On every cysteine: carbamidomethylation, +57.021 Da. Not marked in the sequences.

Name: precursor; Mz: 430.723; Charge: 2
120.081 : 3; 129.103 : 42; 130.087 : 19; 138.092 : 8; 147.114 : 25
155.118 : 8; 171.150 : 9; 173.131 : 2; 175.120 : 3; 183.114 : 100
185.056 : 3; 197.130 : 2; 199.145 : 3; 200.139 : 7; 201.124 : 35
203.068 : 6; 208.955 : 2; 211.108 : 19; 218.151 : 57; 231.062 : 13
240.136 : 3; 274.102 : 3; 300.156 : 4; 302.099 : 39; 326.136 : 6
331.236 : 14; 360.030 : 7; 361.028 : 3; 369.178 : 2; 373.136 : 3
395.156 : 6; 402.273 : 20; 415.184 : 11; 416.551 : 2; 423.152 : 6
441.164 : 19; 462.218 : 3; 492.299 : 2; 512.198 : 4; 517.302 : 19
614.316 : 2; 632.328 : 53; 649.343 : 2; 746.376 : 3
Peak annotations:
mz,ion
147.114,y1 +K
218.151,y2 +A
331.236,y3 +I
402.273,y4 +A
517.302,y5 +D
632.328,y6 +D
129.103,y1-H2O
130.087,y1-NH3
200.139,y2-H2O
614.316,y6-H2O
211.108,b2-H2O
326.136,b3-H2O
441.164,b4-H2O
512.198,b5-H2O
201.124,a2
203.068,internal DD-CO
231.062,internal DD
300.156,internal DAI
302.099,internal DDA
415.184,internal DDAI
Candidate: EVDDAIAK (near certain, 99%)
Modified residues: none | Elemental formula: C36H61N9O15 | Calculated mass: 859.4287 Da | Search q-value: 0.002

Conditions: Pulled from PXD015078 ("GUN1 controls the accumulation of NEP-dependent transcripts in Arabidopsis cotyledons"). Sample from Arabidopsis thaliana. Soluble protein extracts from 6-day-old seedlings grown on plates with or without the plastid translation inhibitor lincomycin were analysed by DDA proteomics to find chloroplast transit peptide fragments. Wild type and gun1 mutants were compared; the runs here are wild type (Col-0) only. Proteins were digested with trypsin. Spectra from Q Exactive.